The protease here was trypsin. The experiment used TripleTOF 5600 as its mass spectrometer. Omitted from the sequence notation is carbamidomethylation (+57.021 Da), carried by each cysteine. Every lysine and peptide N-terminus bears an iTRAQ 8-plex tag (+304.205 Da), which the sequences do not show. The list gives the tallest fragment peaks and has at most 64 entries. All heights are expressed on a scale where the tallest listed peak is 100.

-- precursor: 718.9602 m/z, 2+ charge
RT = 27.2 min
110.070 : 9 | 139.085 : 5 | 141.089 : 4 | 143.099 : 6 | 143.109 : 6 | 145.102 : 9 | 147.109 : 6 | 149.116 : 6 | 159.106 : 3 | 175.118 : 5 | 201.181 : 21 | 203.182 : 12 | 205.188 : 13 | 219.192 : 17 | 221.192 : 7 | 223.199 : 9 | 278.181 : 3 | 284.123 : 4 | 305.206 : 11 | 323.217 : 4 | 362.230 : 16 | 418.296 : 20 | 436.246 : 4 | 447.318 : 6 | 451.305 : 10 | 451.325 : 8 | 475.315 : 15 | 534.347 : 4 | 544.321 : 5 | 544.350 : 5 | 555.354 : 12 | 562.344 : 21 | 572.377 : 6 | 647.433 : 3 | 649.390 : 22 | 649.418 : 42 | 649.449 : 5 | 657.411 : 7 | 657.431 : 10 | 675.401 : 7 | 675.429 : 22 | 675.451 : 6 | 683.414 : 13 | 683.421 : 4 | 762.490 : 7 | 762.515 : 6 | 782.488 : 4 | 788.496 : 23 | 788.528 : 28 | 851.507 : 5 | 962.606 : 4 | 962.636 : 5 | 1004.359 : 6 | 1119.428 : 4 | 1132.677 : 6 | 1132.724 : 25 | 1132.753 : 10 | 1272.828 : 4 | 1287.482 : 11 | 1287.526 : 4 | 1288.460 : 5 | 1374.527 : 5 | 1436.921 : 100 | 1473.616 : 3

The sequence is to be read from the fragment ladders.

The neutral mass is 1435.906 Da for the 2+ precursor at m/z 718.9602.

y ladder (C-terminus first), start = water + proton (19.018):
y1 451.325: +432.307 = K(+304.21)
y3 649.418: +198.093 = a gap, perhaps P + T
y4 762.515: +113.097 = L/I
Delta mass, final y ion to intact peptide (MH+): 674.40 = an unread stretch

b series (read from the N-terminus; start 1.007, a proton):
b1 362.230: +361.223 = G with the terminal +304.21
b2 475.315: +113.085 = L/I
b3 562.344: +87.029 = S
b4 675.429: +113.085 = L/I
b5 788.528: +113.099 = L/I
Difference between MH+ less water and the last b ion: 630.37 = an unread stretch

What the steps support is GLSLL<gap 198.093>K; they leave the rest open. L is written for L/I.

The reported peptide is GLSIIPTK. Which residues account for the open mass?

198.093 Da is PT, whose residues add up to 198.100.
Calculated mass 1435.922 Da; observed 1435.906 Da.

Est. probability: 98%
Annotation: 451.325 -> y1, 649.418 -> y3, 762.515 -> y4, 962.606 -> y6, 362.230 -> b1, 475.315 -> b2, 562.344 -> b3, 675.429 -> b4, 788.528 -> b5, 544.350 -> b3-H2O, 657.431 -> b4-H2O, 447.318 -> a2, 534.347 -> a3, 647.433 -> a4, 1436.921 -> p